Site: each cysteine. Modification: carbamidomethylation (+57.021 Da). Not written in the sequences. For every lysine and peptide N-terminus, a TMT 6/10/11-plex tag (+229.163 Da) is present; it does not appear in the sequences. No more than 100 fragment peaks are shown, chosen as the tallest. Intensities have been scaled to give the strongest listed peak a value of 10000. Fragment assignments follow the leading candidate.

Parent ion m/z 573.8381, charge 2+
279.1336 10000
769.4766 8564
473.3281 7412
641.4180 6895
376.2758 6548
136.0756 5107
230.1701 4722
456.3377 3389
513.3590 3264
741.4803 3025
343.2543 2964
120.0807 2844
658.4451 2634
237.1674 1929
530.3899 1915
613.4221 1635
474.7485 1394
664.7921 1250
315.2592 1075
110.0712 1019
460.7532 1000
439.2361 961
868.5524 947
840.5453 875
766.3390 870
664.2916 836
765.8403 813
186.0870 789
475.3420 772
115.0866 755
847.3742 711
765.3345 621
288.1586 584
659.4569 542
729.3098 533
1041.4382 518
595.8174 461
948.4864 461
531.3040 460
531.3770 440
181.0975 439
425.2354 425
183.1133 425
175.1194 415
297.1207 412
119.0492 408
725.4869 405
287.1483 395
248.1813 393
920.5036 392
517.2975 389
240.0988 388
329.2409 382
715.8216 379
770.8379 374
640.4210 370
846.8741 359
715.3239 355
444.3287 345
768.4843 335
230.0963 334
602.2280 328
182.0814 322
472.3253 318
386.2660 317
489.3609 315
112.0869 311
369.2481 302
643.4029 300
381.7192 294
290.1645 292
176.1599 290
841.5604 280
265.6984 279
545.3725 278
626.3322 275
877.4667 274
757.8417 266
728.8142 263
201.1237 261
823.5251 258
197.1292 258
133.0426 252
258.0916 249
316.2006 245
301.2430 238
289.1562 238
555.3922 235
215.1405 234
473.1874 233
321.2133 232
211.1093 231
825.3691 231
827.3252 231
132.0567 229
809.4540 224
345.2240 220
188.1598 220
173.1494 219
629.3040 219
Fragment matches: {"imm(Y)": 136.0756, "y1": 182.0814, "whole tag": 230.1701, "y2": 279.1336, "a1": 315.2592, "b1": 343.2543, "b2": 456.3377, "b3": 513.3590, "a4": 613.4221, "b4": 641.4180, "a5": 741.4803, "b5": 769.4766, "a6": 840.5453, "b6": 868.5524}
Leading candidate: ILGQQVPY
Reliability: 0.99
Molecular formula: C51[13C]4H88N11[15N]O14
Mass error: -2.7 ppm
Intensity explained: 48%
Bond coverage: 7 of 7
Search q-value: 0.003
Taxon: Homo sapiens
Measured neutral mass: 1145.662 Da

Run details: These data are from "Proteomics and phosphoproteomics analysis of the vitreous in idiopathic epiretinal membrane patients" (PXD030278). Species of origin: Homo sapiens. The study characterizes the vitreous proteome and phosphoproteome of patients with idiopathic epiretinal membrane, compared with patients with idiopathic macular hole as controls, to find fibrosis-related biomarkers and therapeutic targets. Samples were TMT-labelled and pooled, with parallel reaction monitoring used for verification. Experimental condition: material: vitreous humor. The digestion used trypsin. MS instrument: Orbitrap Exploris 480 | fragmentation: HCD.